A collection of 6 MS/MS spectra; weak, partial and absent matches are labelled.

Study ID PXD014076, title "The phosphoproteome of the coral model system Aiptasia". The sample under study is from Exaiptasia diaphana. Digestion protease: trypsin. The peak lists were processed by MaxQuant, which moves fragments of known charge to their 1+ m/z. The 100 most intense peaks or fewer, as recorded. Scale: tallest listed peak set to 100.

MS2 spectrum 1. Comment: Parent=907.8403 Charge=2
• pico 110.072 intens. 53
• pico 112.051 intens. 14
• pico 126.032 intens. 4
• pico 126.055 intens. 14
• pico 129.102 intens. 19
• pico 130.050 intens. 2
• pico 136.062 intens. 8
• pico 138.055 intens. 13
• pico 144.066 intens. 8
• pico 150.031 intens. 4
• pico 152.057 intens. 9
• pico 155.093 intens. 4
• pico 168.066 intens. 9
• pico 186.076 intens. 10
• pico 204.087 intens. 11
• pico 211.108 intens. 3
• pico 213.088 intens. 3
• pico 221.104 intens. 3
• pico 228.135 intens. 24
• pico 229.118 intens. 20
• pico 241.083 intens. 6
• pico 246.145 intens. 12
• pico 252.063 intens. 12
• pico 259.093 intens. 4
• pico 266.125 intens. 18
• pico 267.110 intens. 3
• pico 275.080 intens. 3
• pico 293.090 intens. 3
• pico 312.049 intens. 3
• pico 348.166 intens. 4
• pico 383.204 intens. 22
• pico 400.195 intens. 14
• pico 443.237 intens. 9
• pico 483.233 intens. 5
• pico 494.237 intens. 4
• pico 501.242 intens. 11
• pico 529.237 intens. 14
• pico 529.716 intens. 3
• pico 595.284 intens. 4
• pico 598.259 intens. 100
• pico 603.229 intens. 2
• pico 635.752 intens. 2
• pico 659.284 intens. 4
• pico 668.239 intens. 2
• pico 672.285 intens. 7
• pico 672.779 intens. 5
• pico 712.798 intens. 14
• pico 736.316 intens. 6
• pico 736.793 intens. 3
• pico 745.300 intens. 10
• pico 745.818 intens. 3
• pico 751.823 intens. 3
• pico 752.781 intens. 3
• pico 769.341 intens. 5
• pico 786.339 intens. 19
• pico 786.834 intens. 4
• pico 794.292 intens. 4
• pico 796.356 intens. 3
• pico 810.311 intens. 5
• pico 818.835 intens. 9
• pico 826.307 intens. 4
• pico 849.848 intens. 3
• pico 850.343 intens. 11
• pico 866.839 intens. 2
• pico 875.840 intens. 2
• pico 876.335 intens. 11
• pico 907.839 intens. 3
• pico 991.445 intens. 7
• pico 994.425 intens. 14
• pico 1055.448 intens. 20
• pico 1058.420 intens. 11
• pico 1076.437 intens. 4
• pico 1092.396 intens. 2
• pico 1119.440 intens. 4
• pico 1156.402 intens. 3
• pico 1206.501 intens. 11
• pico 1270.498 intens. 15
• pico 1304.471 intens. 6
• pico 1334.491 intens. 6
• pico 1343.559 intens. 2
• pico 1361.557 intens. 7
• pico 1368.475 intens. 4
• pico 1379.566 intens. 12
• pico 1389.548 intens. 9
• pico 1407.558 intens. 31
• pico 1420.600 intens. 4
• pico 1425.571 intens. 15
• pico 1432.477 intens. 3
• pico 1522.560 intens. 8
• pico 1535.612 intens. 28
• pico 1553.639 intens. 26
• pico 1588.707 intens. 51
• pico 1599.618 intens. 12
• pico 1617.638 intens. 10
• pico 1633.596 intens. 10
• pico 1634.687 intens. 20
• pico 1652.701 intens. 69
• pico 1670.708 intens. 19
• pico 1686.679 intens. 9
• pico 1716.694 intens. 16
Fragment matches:
* 110.072 = immonium H
* 228.135 = y2-H2O
* 229.118 = y2-NH3
* 246.145 = y2
* 383.204 = y3
* 400.195 = b4
* 494.237 = y4-H2O
* 501.242 = a5
* 529.237 = b5
* 529.716 = b10-H3PO4^2
* 595.284 = y5-CH4SO
* 598.259 = b6-H3PO4
* 603.229 = b11-H3PO4^2
* 659.284 = y5
* 796.356 = b8-H3PO4
* 875.840 = p-CH4SO^2
* 876.335 = b8-H2O
* 907.839 = p^2
* 1055.448 = y9-CH4SO
* 1058.420 = b10-H3PO4
* 1092.396 = b10-CH4SO
* 1119.440 = y9
* 1156.402 = b10
* 1334.491 = b12-H3PO4
* 1368.475 = b12-CH4SO
* 1432.477 = b12
* 1599.618 = b14-H3PO4
* 1633.596 = b14-CH4SO
Ranked matches:
1. DAGRES[+79.9663]PTM[+15.9949]DM[+15.9949]EHQV	confident

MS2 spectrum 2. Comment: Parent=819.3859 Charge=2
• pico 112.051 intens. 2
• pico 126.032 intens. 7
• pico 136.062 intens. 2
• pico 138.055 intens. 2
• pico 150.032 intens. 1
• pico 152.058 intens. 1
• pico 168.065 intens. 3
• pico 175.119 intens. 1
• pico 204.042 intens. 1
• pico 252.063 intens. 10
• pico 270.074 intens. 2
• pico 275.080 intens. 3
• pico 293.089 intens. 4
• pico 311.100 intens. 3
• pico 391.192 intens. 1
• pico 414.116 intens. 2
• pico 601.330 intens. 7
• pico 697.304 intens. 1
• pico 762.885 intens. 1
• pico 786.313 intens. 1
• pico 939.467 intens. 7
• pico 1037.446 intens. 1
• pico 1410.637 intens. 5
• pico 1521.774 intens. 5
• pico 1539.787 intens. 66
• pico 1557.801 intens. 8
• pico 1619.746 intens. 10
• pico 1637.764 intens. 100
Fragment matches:
* 175.119 = y1
* 391.192 = y3
* 601.330 = y5
* 697.304 = y12-NH3^2
* 939.467 = b10-H3PO4
* 1037.446 = b10
* 1410.637 = y12
* 1637.764 = p
Ranked matches:
1. GGIPTSSRNS[+79.9663]PISER	tentative
2. GGIPTSS[+79.9663]RNSPISER	doubtful
3. GGIPTS[+79.9663]SRNSPISER	doubtful
4. GGIPT[+79.9663]SSRNSPISER	doubtful

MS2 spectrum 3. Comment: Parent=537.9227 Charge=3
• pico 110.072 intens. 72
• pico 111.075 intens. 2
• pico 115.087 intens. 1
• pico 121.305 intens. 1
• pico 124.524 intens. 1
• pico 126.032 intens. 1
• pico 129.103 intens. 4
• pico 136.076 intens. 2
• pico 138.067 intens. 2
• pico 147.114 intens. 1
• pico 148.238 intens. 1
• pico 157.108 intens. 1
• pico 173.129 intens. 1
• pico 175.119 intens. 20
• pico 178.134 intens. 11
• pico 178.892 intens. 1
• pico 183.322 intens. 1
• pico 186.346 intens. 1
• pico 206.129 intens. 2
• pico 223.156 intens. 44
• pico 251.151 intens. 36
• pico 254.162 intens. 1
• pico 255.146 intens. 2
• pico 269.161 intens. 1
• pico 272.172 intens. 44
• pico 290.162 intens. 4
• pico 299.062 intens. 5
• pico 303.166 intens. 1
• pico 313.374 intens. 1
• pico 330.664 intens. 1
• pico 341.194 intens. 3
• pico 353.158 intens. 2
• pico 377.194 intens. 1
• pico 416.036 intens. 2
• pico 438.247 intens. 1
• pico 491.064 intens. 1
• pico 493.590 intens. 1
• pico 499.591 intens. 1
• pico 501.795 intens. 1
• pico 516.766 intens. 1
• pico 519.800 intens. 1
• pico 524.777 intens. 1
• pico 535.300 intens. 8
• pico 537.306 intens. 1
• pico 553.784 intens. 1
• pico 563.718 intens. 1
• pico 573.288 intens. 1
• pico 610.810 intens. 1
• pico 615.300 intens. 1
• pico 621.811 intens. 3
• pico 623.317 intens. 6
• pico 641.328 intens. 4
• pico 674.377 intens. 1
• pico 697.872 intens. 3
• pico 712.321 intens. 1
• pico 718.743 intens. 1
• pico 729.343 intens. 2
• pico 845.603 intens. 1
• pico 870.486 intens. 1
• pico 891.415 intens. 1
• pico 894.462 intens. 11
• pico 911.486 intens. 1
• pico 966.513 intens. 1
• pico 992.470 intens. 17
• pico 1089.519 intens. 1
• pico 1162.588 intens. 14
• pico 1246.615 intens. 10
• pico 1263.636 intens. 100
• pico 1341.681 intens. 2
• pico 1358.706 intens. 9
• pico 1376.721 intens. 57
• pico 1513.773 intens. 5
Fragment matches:
* 110.072 = immonium H
* 111.075 = immonium H isotope
* 136.076 = immonium Y
* 157.108 = y1-H2O
* 175.119 = y1
* 223.156 = a2
* 251.151 = b2
* 254.162 = y2-H2O
* 255.146 = y2-NH3
* 272.172 = y2
* 330.664 = b7^2
* 341.194 = y3-H3PO4
* 353.158 = internal TGGH
* 377.194 = internal GYR
* 438.247 = y4-H3PO4
* 524.777 = y9-H3PO4^2
* 535.300 = y5-H3PO4
* 621.811 = b12-H3PO4^2
* 729.343 = y13-NH3^2
* 911.486 = y8-H3PO4
* 1162.588 = y11-H3PO4
* 1263.636 = y12-H3PO4
* 1376.721 = y13-H3PO4
Ranked matches:
1. HLTGGHGYRPPS[+79.9663]PR	fairly confident

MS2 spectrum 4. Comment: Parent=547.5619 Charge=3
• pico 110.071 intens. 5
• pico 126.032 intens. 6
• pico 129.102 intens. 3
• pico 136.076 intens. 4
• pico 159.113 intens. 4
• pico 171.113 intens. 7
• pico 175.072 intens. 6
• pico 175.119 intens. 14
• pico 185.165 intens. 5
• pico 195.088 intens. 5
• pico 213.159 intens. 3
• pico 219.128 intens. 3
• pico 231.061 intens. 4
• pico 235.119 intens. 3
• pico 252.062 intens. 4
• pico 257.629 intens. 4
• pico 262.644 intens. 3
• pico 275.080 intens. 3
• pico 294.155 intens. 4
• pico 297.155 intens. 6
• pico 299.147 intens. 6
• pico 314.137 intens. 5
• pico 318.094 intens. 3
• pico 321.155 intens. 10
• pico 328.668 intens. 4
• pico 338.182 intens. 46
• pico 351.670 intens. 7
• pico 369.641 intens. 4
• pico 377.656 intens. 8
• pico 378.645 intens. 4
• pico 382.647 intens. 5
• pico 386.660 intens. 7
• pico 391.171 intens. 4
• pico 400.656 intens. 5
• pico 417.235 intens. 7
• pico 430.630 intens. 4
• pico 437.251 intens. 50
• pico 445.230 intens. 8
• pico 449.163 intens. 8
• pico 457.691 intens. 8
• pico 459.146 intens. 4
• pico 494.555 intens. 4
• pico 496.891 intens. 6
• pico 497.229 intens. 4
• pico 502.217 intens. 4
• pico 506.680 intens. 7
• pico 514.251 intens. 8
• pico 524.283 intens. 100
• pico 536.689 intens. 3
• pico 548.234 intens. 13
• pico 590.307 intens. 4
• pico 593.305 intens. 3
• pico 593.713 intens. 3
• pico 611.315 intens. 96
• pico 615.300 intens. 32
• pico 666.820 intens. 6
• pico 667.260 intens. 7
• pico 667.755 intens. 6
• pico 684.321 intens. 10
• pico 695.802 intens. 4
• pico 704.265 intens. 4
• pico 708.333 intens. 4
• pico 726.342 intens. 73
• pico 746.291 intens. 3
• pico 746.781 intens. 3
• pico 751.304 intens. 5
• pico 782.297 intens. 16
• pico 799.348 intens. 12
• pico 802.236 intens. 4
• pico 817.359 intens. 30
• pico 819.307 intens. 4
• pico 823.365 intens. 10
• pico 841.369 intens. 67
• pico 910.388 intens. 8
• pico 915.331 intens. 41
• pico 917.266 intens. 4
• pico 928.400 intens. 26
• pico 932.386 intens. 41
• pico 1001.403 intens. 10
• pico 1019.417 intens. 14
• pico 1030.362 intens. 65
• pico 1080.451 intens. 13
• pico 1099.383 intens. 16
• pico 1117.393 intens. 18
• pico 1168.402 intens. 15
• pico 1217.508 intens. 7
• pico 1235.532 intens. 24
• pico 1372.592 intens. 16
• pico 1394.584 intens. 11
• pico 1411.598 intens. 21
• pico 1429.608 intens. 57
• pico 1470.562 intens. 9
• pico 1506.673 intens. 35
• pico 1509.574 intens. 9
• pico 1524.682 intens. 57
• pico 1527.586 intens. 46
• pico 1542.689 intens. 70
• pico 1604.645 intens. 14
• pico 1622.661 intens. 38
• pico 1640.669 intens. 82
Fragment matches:
* 110.071 = immonium H
* 136.076 = immonium Y
* 171.113 = b2
* 175.072 = internal SS
* 175.119 = y1
* 195.088 = internal GH
* 219.128 = y3^2
* 231.061 = internal DD
* 257.629 = b5-H3PO4^2
* 262.644 = y4^2
* 297.155 = y5-H2O^2
* 318.094 = internal SDD
* 321.155 = y2-NH3
* 338.182 = y2
* 351.670 = b7-H3PO4^2
* 400.656 = b7^2
* 417.235 = a4
* 437.251 = y3
* 445.230 = b4
* 449.163 = b8-H2O^2
* 506.680 = b9-H2O^2
* 514.251 = b5-H3PO4
* 524.283 = y4
* 593.305 = y5-H2O
* 593.713 = b11-H2O^2
* 611.315 = y5
* 615.300 = b6-H3PO4
* 667.260 = y11^2
* 708.333 = y6-H2O
* 726.342 = y6
* 782.297 = b7-H2O
* 817.359 = b8-H3PO4
* 823.365 = y7-H2O
* 841.369 = y7
* 910.388 = y8-H2O
* 915.331 = b8
* 928.400 = y8
* 932.386 = b9-H3PO4
* 1019.417 = b10-H3PO4
* 1030.362 = b9
* 1099.383 = b10-H2O
* 1117.393 = b10
* 1235.532 = y11-H3PO4
* 1372.592 = y12-H3PO4
* 1429.608 = y13-H3PO4
* 1470.562 = y12
* 1509.574 = y13-H2O
* 1527.586 = y13
* 1640.669 = p
Ranked matches:
1. IGHHS[+79.9663]TSDDSSVYR	confident

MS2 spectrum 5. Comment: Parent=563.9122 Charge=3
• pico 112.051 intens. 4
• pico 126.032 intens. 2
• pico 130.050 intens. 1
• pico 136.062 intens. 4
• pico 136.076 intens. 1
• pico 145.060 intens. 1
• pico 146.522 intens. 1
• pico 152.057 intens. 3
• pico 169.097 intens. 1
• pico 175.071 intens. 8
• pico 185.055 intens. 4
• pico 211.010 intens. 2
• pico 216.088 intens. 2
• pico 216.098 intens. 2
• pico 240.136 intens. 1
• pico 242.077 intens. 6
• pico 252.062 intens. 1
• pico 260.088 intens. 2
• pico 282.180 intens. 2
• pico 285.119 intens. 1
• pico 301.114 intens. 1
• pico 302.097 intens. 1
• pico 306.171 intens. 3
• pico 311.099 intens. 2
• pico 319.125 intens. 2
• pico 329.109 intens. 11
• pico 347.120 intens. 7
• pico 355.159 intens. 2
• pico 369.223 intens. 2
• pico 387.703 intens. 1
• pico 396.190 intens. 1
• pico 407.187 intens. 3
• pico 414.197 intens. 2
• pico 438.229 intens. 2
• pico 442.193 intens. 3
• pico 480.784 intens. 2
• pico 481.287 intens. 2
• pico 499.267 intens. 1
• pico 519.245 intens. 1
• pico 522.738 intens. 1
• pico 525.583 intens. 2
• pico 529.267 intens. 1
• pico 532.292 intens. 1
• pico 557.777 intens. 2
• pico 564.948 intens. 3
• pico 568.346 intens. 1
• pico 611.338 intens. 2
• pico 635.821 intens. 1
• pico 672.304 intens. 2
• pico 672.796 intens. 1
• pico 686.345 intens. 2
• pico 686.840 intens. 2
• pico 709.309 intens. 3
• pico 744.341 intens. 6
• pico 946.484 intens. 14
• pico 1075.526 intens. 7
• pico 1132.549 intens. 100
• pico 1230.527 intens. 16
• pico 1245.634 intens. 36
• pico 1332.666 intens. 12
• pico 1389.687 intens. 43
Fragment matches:
* 136.076 = immonium Y
* 145.060 = internal SG
* 175.071 = a2
* 185.055 = b2-H2O
* 242.077 = b3-H2O
* 260.088 = b3
* 306.171 = y6-H3PO4^2
* 319.125 = a4
* 329.109 = b4-H2O
* 347.120 = b4
* 355.159 = y6^2
* 387.703 = y7-H3PO4^2
* 438.229 = y8-H3PO4^2
* 442.193 = b5-H2O
* 522.738 = y9^2
* 611.338 = y6-H3PO4
* 672.304 = y12^2
* 709.309 = y6
* 744.341 = y14^2
* 946.484 = y9-H3PO4
* 1075.526 = y10-H3PO4
* 1132.549 = y11-H3PO4
* 1230.527 = y11
* 1245.634 = y12-H3PO4
* 1332.666 = y13-H3PO4
* 1389.687 = y14-H3PO4
Ranked matches:
1. DSGSIGEATYPGRGS[+79.9663]R	confident

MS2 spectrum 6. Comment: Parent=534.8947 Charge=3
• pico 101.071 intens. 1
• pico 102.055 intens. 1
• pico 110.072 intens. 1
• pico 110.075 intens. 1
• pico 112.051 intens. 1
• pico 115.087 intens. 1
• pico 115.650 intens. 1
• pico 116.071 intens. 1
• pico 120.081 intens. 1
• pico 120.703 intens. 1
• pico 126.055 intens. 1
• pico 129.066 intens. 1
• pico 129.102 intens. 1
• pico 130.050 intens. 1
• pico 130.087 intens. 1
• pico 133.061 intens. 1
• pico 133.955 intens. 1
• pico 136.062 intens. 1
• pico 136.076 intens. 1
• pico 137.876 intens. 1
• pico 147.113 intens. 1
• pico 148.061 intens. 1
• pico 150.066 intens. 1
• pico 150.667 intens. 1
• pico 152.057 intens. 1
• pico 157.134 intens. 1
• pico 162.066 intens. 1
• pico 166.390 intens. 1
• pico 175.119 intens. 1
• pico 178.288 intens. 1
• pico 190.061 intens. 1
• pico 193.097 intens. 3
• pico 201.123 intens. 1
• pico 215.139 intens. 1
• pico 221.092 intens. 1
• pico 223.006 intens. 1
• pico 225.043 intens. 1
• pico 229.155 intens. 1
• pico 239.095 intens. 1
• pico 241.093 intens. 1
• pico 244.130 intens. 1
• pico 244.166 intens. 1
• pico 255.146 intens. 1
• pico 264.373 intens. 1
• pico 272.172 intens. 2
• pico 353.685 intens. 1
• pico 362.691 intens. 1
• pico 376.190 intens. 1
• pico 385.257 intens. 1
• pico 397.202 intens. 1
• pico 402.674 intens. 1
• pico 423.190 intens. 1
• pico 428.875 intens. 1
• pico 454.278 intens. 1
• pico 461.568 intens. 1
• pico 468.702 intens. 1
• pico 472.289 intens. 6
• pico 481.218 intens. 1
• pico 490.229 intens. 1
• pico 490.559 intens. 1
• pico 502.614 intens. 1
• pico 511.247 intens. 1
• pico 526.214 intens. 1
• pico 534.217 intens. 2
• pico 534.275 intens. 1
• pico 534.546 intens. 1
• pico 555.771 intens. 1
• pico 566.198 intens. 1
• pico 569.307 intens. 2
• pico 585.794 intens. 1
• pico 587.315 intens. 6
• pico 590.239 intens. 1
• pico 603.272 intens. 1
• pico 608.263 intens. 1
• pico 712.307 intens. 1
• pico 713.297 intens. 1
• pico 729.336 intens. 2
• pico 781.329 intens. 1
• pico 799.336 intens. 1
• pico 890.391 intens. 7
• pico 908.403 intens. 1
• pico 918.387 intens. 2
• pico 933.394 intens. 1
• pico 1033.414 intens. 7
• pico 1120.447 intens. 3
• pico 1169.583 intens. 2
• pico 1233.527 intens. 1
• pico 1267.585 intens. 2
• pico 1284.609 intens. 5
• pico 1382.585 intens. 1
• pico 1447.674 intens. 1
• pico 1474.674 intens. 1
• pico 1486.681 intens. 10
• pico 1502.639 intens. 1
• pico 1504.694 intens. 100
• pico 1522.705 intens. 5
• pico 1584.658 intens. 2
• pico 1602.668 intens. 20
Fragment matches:
* 110.072 = immonium H
* 136.076 = immonium Y
* 175.119 = y1
* 193.097 = a2
* 221.092 = b2
* 255.146 = y2-NH3
* 272.172 = y2
* 353.685 = y6-H2O^2
* 362.691 = y6^2
* 385.257 = y3
* 397.202 = y7-H3PO4^2
* 423.190 = y10^3
* 454.278 = y4-H2O
* 472.289 = y4
* 566.198 = b9^2
* 569.307 = y5-H2O
* 587.315 = y5
* 712.307 = b6
* 781.329 = b7-H3PO4
* 918.387 = b8-H3PO4
* 1033.414 = b9-H3PO4
* 1120.447 = b10-H3PO4
* 1169.583 = y10-H3PO4
* 1233.527 = b11-H3PO4
* 1284.609 = y11-H3PO4
* 1382.585 = y11
* 1447.674 = y12-H3PO4
* 1602.668 = p
Ranked matches:
1. GYDRYGS[+79.9663]HDSLPR	confident